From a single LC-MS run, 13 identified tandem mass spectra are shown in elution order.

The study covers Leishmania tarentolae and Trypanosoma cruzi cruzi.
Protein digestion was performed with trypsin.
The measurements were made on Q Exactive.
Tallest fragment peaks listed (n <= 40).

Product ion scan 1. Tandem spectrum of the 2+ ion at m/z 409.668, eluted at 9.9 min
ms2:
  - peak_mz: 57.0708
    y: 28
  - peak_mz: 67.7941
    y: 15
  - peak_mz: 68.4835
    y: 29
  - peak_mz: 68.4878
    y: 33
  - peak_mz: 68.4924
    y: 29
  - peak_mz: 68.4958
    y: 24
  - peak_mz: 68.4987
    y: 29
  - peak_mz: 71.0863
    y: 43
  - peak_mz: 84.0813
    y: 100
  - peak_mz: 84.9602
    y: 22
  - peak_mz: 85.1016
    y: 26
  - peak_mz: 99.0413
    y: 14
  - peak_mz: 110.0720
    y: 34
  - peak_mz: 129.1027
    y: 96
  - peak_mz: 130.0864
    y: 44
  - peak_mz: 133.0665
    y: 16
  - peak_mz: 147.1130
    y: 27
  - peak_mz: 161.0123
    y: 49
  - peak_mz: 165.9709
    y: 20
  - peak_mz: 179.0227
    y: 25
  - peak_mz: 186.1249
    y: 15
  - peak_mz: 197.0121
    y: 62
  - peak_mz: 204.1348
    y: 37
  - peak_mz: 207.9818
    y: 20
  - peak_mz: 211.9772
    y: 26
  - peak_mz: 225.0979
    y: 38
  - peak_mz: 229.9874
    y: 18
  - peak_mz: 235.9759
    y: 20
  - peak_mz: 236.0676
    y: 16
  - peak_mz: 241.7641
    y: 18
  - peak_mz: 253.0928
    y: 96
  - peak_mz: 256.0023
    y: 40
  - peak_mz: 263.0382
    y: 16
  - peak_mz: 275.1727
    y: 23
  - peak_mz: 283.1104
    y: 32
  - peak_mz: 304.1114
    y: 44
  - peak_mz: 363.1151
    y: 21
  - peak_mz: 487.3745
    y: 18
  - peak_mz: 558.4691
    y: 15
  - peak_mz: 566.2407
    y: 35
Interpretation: DHC(cam)MAGK (confident, 98%)
Interpreted peaks:
| m/z | ion |
|---|---|
| 84.0813 | Imm-K-NH3 |
| 110.0720 | Imm-H |
| 129.1027 | y1-H2O |
| 130.0864 | y1-NH3 |
| 147.1130 | y1 |
| 186.1249 | y2-H2O |
| 204.1348 | y2 |
| 225.0979 | a2 |
| 253.0928 | b2 |
| 275.1727 | y3 |
| 363.1151 | int(C(cam)MA) |
| 566.2407 | y5 |

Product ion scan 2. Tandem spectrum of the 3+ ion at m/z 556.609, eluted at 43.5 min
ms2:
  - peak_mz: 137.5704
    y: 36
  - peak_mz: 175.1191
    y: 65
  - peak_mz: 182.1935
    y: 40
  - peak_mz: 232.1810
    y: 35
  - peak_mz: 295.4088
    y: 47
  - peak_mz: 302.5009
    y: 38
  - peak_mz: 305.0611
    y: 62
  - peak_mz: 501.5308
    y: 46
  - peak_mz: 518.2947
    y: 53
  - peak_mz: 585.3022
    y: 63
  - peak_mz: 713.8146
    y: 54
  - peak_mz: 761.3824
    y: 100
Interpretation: EDRIAHGQQDLTER (fairly confident, 90%)
Interpreted peaks:
| m/z | ion |
|---|---|
| 175.1191 | y1 |
| 518.2947 | y4 |
| 585.3022 | b5 |
| 761.3824 | y6 |

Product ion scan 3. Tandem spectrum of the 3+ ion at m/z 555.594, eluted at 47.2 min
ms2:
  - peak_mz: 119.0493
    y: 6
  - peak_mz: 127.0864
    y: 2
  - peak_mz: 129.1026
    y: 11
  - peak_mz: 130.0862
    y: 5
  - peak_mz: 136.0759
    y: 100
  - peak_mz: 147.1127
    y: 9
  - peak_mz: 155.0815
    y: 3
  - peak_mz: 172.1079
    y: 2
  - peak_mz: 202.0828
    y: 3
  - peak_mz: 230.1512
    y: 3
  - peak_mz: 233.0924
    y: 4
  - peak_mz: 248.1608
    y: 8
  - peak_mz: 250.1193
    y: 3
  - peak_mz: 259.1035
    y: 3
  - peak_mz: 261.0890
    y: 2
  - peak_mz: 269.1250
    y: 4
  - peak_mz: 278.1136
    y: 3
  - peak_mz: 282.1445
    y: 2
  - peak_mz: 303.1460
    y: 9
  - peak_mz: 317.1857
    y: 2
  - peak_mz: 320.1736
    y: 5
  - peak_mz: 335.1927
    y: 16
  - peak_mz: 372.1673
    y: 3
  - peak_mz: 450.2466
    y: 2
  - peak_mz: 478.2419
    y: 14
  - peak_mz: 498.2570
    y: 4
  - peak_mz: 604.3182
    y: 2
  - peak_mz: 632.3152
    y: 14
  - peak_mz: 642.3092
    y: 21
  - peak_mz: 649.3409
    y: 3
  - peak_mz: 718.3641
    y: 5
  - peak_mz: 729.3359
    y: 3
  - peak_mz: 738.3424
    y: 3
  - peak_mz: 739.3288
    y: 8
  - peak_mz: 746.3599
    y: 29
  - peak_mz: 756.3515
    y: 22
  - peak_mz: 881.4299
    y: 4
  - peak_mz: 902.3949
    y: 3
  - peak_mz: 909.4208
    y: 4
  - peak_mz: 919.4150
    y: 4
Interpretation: YRTGPGNYNSGYSTK (confident, 99%)
Interpreted peaks:
| m/z | ion |
|---|---|
| 127.0864 | int(GP-CO) |
| 129.1026 | y1-H2O |
| 130.0862 | y1-NH3 |
| 136.0759 | Imm-Y |
| 147.1127 | y1 |
| 155.0815 | int(GP) |
| 202.0828 | int(NS) |
| 230.1512 | y2-H2O |
| 248.1608 | y2 |
| 250.1193 | int(NY-CO) |
| 259.1035 | int(NSG) |
| 269.1250 | int(PGN) |
| 278.1136 | int(NY) |
| 303.1460 | b2-NH3 |
| 317.1857 | y3-H2O |
| 320.1736 | b2 |
| 335.1927 | y3 |
| 450.2466 | a4 |
| 478.2419 | b4 |
| 498.2570 | y4 |
| 604.3182 | a6 |
| 632.3152 | b6 |
| 642.3092 | y6 |
| 718.3641 | a7 |
| 729.3359 | b7-NH3 |
| 738.3424 | y7-H2O |
| 739.3288 | y7-NH3 |
| 746.3599 | b7 |
| 756.3515 | y7 |
| 881.4299 | a8 |
| 902.3949 | y8-NH3 |
| 909.4208 | b8 |
| 919.4150 | y8 |

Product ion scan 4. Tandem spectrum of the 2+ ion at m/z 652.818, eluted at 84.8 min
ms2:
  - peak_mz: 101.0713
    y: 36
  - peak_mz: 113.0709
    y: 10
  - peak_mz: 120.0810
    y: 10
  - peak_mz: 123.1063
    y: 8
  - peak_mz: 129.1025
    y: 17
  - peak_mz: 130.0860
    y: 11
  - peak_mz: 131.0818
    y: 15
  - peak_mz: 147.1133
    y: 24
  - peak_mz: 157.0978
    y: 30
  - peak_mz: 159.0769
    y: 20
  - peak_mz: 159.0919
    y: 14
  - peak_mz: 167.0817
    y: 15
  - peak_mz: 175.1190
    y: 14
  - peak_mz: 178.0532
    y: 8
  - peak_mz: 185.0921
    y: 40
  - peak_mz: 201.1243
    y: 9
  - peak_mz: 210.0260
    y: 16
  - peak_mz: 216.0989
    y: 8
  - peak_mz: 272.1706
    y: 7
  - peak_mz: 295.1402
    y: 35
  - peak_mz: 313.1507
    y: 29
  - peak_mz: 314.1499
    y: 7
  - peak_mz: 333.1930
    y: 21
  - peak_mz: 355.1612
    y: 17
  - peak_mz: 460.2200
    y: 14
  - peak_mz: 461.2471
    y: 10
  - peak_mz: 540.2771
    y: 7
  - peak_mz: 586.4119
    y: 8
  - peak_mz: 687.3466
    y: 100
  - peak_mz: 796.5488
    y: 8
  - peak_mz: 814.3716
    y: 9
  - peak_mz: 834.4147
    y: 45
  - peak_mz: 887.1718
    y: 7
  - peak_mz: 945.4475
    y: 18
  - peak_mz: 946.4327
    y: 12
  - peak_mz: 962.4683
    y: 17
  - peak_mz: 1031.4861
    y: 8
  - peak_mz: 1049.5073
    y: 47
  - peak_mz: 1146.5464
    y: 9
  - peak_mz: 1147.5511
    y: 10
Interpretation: ASPSQFPEQWK (confident, 99%)
Interpreted peaks:
| m/z | ion |
|---|---|
| 101.0713 | Imm-Q |
| 120.0810 | Imm-F |
| 129.1025 | y1-H2O |
| 130.0860 | y1-NH3 |
| 131.0818 | a2 |
| 147.1133 | y1 |
| 157.0978 | int(SP-CO) |
| 159.0769 | b2 |
| 159.0919 | Imm-W |
| 167.0817 | int(SP-H2O) |
| 185.0921 | int(SP) |
| 216.0989 | int(SQ) |
| 295.1402 | int(PSQ-H2O) |
| 313.1507 | int(PSQ) |
| 333.1930 | y2 |
| 355.1612 | int(PEQ) |
| 460.2200 | int(PSQF) |
| 461.2471 | y3 |
| 687.3466 | y5 |
| 834.4147 | y6 |
| 945.4475 | y7-NH3 |
| 962.4683 | y7 |
| 1031.4861 | y8-H2O |
| 1049.5073 | y8 |
| 1146.5464 | y9 |
| 1147.5511 | y9 iso1 |

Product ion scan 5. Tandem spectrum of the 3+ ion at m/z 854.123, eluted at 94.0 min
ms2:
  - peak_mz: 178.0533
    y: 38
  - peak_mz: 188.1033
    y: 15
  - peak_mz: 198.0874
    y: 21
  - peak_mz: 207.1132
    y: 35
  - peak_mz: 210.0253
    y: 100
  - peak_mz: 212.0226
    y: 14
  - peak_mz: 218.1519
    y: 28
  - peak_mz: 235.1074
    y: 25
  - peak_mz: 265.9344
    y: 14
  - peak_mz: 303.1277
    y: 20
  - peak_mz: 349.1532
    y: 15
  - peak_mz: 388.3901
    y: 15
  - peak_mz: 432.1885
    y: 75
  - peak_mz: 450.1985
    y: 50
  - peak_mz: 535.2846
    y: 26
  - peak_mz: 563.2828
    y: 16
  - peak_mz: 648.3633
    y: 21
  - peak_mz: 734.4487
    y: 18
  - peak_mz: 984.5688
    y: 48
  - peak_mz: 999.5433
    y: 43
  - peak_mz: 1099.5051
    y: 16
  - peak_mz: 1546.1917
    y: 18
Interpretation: FSNTIFINDPKRHQTLSETLAK (fairly confident, 90%)
Interpreted peaks:
| m/z | ion |
|---|---|
| 207.1132 | a2 |
| 218.1519 | y2 |
| 235.1074 | b2 |
| 303.1277 | int(SNT) |
| 349.1532 | b3 |
| 432.1885 | b4-H2O |
| 450.1985 | b4 |
| 535.2846 | a5 |
| 563.2828 | b5 |
| 648.3633 | y6 |
| 999.5433 | y17 2+ |

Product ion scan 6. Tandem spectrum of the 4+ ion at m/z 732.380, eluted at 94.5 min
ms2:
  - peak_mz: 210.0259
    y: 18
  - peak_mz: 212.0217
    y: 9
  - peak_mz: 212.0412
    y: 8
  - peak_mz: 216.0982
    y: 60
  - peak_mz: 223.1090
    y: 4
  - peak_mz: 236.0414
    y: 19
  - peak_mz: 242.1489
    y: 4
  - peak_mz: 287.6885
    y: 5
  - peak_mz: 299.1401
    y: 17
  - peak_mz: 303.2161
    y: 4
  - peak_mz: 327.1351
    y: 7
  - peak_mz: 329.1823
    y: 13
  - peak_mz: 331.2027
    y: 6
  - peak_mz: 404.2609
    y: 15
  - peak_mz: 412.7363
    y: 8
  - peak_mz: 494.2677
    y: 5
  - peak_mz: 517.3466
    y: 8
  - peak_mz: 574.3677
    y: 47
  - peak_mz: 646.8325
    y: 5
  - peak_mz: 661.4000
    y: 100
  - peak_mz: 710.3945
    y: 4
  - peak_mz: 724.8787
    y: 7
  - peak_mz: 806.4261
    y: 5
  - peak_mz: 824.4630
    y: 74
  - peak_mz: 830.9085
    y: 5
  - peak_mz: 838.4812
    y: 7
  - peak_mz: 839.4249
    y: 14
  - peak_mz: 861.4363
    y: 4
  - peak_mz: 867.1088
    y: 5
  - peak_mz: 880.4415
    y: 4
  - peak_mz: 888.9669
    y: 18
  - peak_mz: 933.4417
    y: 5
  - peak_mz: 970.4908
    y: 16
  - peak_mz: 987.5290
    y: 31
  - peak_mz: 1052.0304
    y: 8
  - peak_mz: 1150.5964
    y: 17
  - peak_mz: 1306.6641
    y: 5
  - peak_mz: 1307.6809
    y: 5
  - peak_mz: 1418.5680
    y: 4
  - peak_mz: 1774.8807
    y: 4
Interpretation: TNLPQRKPQNQWEGVYYYSGITKR (confident, 99%)
Interpreted peaks:
| m/z | ion |
|---|---|
| 216.0982 | b2 |
| 287.6885 | y5 2+ |
| 299.1401 | int(YY-CO) |
| 303.2161 | y2 |
| 327.1351 | int(YY) |
| 329.1823 | b3 |
| 331.2027 | y6 2+ |
| 404.2609 | y3 |
| 412.7363 | y7 2+ |
| 494.2677 | y8 2+ |
| 517.3466 | y4 |
| 574.3677 | y5 |
| 661.4000 | y6 |
| 710.3945 | b6 |
| 824.4630 | y7 |
| 830.9085 | b14-NH3 2+ |
| 838.4812 | b7 |
| 839.4249 | b14 2+ |
| 880.4415 | b15-NH3 2+ |
| 888.9669 | b15 2+ |
| 970.4908 | b16 2+ |
| 987.5290 | y8 |
| 1052.0304 | b17 2+ |
| 1150.5964 | y9 |
| 1306.6641 | y11 |

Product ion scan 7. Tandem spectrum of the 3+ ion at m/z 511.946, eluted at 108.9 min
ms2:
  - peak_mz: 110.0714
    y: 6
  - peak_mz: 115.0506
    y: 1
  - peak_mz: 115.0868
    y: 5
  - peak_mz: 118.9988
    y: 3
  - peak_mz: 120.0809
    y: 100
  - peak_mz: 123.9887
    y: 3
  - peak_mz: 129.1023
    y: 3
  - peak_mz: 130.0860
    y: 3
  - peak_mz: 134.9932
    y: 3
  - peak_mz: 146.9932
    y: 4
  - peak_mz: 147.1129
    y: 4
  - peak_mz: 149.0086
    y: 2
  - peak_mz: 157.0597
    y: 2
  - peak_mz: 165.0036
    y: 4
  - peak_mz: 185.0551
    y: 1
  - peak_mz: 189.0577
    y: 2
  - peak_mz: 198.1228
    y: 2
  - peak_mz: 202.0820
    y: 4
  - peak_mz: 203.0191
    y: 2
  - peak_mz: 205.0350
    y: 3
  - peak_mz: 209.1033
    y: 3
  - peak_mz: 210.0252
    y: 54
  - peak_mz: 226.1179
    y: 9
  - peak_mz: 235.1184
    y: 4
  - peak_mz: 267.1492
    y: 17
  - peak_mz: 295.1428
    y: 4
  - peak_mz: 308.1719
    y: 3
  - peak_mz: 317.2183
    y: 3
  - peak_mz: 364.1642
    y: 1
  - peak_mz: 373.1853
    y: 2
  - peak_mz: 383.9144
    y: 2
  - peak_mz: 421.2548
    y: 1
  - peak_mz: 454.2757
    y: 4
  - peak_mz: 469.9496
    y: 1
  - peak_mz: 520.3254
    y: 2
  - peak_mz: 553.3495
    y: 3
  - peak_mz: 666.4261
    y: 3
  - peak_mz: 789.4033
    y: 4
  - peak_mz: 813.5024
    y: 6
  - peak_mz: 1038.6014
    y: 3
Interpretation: FFSNPQFLVHAVK (confident, 99%)
Interpreted peaks:
| m/z | ion |
|---|---|
| 110.0714 | Imm-H |
| 120.0809 | Imm-F |
| 129.1023 | y1-H2O |
| 130.0860 | y1-NH3 |
| 147.1129 | y1 |
| 198.1228 | int(PQ-CO) |
| 202.0820 | int(SN) |
| 209.1033 | int(HA) |
| 226.1179 | int(PQ) |
| 267.1492 | a2 |
| 295.1428 | b2 |
| 308.1719 | int(VHA) |
| 317.2183 | y3 |
| 364.1642 | b3-H2O |
| 373.1853 | int(PQF) |
| 421.2548 | int(LVHA) |
| 454.2757 | y4 |
| 553.3495 | y5 |
| 666.4261 | y6 |
| 813.5024 | y7 |
| 1038.6014 | y9 |

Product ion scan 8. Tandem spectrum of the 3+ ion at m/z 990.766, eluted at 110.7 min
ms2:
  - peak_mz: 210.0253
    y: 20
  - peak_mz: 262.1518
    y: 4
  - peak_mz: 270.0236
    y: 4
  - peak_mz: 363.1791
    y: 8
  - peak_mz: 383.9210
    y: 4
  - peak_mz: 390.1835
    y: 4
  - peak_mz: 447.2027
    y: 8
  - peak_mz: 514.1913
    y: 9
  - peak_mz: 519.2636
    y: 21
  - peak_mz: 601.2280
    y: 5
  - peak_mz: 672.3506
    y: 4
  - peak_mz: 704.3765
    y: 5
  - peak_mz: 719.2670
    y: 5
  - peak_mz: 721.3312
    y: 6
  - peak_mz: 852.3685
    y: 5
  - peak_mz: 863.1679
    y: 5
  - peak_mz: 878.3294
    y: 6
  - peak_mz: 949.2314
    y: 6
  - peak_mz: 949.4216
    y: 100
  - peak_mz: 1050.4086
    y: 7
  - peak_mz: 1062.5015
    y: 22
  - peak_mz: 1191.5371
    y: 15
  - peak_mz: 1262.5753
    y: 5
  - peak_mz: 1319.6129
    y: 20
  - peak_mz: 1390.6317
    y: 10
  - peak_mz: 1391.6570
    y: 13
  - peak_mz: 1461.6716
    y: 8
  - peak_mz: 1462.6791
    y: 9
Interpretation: GGSSGNASSASHTM(ox)NFAAGAELPMSDWASR (fairly confident, 90%)
Interpreted peaks:
| m/z | ion |
|---|---|
| 262.1518 | y2 |
| 514.1913 | b7-NH3 |
| 519.2636 | y4 |
| 601.2280 | b8-NH3 |
| 721.3312 | y6 |
| 852.3685 | y7 |
| 949.4216 | y8 |
| 1062.5015 | y9 |
| 1191.5371 | y10 |
| 1262.5753 | y11 |
| 1319.6129 | y12 |
| 1390.6317 | y13 |
| 1461.6716 | y14 |
| 1462.6791 | y14 iso1 |

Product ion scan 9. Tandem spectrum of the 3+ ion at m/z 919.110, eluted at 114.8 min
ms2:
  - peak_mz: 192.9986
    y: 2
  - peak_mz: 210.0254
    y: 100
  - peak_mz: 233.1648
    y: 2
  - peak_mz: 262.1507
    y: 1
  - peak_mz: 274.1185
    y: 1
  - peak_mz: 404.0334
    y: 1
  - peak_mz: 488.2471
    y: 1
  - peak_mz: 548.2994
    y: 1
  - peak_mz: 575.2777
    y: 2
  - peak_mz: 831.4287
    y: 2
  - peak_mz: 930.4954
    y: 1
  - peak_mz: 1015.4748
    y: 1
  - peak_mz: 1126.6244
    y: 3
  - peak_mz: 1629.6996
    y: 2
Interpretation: GSFALTMHTDYEEFPVVQKSPESR (fairly confident, 90%)
Interpreted peaks:
| m/z | ion |
|---|---|
| 262.1507 | y2 |
| 274.1185 | b3-H2O |
| 488.2471 | y4 |
| 575.2777 | y5 |
| 831.4287 | y7 |
| 930.4954 | y8 |
| 1015.4748 | y17-H2O 2+ |
| 1126.6244 | y10 |
| 1629.6996 | b14 |

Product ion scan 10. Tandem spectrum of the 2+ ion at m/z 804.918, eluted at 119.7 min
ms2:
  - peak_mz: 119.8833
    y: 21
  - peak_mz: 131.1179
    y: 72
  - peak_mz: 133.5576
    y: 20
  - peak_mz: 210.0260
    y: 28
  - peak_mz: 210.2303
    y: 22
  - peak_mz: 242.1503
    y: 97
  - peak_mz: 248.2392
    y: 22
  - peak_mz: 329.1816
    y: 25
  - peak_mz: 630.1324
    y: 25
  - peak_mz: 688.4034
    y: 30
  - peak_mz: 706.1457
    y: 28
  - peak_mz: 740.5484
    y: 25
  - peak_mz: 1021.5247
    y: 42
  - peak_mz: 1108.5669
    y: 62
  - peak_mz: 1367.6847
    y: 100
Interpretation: LQSTASTTMAELLSR (fairly confident, 90%)
Interpreted peaks:
| m/z | ion |
|---|---|
| 242.1503 | b2 |
| 329.1816 | b3 |
| 688.4034 | y6 |
| 1108.5669 | y10 |
| 1367.6847 | y13 |

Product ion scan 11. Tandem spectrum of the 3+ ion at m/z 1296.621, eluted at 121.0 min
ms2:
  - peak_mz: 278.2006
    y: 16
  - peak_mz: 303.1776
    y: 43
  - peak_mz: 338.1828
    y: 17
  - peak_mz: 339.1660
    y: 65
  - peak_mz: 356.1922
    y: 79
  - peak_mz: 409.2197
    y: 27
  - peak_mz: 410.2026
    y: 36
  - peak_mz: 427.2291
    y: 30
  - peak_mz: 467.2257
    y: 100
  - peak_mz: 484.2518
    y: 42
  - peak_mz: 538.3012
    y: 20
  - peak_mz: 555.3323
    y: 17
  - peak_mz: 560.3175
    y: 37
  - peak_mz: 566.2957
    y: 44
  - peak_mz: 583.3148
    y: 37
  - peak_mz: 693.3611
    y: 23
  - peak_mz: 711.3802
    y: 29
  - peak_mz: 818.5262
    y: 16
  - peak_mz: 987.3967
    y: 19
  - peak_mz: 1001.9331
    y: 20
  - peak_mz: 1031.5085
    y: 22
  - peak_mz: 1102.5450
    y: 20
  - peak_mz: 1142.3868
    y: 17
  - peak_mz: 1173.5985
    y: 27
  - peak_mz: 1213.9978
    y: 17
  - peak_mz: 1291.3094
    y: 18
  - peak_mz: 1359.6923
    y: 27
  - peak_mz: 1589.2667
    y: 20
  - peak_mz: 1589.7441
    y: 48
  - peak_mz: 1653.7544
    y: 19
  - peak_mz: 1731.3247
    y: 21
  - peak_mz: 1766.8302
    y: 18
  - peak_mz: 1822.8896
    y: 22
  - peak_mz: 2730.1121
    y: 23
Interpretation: QVQAGVQPETWTSGDRVATSTEEAWAANEVEKEQR (fairly confident, 90%)
Interpreted peaks:
| m/z | ion |
|---|---|
| 303.1776 | y2 |
| 338.1828 | b3-H2O |
| 339.1660 | b3-NH3 |
| 356.1922 | b3 |
| 409.2197 | b4-H2O |
| 410.2026 | b4-NH3 |
| 427.2291 | b4 |
| 467.2257 | b5-NH3 |
| 484.2518 | b5 |
| 560.3175 | y4 |
| 566.2957 | b6-NH3 |
| 583.3148 | b6 |
| 693.3611 | b7-H2O |
| 711.3802 | b7 |
| 1031.5085 | y8 |
| 1102.5450 | y9 |
| 1173.5985 | y10 |
| 1359.6923 | y11 |
| 1589.2667 | y28 2+ |
| 1731.3247 | y31 2+ |
| 1766.8302 | y32 2+ |
| 1822.8896 | b17-NH3 |

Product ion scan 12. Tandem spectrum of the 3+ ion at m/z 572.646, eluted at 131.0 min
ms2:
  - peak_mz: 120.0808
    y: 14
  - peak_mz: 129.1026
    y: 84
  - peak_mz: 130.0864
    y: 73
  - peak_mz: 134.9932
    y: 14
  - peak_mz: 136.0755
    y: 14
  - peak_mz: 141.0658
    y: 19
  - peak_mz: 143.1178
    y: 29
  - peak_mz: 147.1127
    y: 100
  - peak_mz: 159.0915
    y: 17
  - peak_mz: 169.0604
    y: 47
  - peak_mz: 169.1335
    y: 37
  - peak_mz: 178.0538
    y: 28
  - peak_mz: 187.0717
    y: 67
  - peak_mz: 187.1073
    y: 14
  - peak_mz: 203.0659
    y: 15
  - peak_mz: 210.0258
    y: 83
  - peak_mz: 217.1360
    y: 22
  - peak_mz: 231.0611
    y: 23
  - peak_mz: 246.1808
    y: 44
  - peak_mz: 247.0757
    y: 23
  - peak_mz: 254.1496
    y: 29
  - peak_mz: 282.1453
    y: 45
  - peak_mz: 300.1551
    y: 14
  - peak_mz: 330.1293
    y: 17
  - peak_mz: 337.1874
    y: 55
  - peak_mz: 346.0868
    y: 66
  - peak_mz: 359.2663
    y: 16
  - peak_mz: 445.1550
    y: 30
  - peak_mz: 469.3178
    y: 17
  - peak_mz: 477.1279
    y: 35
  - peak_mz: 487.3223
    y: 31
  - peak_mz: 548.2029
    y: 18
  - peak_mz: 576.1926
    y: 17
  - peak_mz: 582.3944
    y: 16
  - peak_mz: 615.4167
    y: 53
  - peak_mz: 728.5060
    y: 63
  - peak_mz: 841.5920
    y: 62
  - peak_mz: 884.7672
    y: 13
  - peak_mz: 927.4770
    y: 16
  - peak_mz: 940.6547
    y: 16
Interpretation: EGLMDDDVLLKQIVK (confident, 99%)
Interpreted peaks:
| m/z | ion |
|---|---|
| 129.1026 | y1-H2O |
| 130.0864 | y1-NH3 |
| 147.1127 | y1 |
| 169.0604 | b2-H2O |
| 187.0717 | b2 |
| 203.0659 | int(DD-CO) |
| 231.0611 | int(DD) |
| 246.1808 | y2 |
| 247.0757 | int(MD) |
| 282.1453 | b3-H2O |
| 300.1551 | b3 |
| 330.1293 | int(DDV) |
| 346.0868 | int(DDD) |
| 359.2663 | y3 |
| 445.1550 | int(DDDV) |
| 477.1279 | int(MDDD) |
| 487.3223 | y4 |
| 615.4167 | y5 |
| 728.5060 | y6 |
| 841.5920 | y7 |
| 940.6547 | y8 |

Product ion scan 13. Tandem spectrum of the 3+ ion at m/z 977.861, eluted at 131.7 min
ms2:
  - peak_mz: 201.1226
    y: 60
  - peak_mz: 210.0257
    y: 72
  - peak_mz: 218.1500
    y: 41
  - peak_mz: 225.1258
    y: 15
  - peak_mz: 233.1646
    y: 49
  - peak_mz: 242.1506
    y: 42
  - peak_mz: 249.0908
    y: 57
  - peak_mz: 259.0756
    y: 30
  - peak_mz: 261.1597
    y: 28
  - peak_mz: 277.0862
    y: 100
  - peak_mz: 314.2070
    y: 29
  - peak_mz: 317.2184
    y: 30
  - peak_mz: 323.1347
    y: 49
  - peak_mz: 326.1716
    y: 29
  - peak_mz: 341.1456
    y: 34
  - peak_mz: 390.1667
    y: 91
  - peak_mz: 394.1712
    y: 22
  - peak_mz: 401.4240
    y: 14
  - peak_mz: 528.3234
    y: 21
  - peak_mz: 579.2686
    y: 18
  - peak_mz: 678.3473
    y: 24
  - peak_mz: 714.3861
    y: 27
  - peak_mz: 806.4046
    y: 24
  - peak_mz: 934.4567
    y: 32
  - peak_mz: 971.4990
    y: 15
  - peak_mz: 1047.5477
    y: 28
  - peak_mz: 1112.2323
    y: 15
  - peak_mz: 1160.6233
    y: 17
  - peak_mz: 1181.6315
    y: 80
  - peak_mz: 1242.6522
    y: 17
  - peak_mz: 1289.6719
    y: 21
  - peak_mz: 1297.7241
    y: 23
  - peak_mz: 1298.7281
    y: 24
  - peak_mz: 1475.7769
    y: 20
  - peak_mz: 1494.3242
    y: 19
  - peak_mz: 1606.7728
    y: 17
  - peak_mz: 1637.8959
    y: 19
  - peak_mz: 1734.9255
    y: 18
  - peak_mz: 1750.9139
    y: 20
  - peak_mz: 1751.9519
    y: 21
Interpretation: SLLQAWELRVTPQDLPLEQGEKQPR (fairly confident, 90%)
Interpreted peaks:
| m/z | ion |
|---|---|
| 201.1226 | b2 |
| 314.2070 | b3 |
| 326.1716 | int(DLP) |
| 341.1456 | int(PQD) |
| 528.3234 | y4 |
| 714.3861 | y6 |
| 971.4990 | y8 |
| 1181.6315 | y10 |
| 1297.7241 | b11 |
| 1298.7281 | b11 iso1 |